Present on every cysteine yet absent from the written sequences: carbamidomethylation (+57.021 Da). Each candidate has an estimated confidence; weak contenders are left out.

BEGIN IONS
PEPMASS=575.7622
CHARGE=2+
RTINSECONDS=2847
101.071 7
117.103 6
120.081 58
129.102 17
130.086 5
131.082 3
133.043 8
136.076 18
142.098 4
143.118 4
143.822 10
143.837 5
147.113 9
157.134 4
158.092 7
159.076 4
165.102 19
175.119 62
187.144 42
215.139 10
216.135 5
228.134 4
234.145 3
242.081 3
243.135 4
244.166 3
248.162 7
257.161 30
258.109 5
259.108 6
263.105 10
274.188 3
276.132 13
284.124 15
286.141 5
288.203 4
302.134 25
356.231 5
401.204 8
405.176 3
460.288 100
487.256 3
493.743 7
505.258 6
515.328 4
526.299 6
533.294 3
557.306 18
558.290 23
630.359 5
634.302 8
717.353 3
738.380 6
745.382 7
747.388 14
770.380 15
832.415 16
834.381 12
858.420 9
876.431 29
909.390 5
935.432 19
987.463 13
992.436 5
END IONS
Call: ASCSDDNILR, probability 0.90
Calculated mass: 1149.5084 Da
Explained intensity: 15%
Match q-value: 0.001
Neutral mass: 1149.510 Da
Matched peaks: 131.082 is a2; 133.043 is immonium C(cam); 158.092 is y1-NH3; 159.076 is b2; 175.119 is y1; 288.203 is y2; 515.328 is y4; 630.359 is y5; 745.382 is y6; 832.415 is y7

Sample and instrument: The protease used was trypsin. Note that fragmentation was by HCD.